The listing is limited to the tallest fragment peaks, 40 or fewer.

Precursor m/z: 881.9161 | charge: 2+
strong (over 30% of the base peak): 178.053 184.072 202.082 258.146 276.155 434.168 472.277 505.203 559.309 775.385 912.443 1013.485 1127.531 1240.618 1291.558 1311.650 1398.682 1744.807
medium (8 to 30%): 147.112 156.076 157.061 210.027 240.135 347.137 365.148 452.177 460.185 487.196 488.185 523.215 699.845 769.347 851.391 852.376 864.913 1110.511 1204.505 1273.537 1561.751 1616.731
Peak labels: 147.112 [y1], 276.155 [y2], 472.277 [y4], 559.309 [y5], 775.385 [y7], 912.443 [y8], 1013.485 [y9], 1127.531 [y10], 1240.618 [y11], 1311.650 [y12], 1398.682 [y13], 699.845 [y13^2], 1561.751 [y14], 202.082 [b2], 365.148 [b3], 452.177 [b4], 523.215 [b5], 851.391 [b8], 1291.558 [b12], 1616.731 [b15], 258.146 [y2-H2O], 1110.511 [y10-NH3], 184.072 [b2-H2O], 347.137 [b3-H2O], 434.168 [b4-H2O], 505.203 [b5-H2O], 1273.537 [b12-H2O]
Possible peptides:
  [Carbamidomethyl]-GSYSALNTHSESPVEK (70%)
  something else (30%)

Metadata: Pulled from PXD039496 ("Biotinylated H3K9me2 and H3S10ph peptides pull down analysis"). The sample derives from Mus musculus. Conditions of this sample: strain: EGFP-SSC cell line; material: spermatogonial stem cell lysate; treatment: H3K9me2 peptide bait; time: 48 h differentiation co-culture; extract: biotin-streptavidin peptide pull-down, on-bead digest. Digestion was done with trypsin. Analysis was carried out on Orbitrap Fusion Lumos. The peak lists were processed by MaxQuant, which moves fragments of known charge to their 1+ m/z.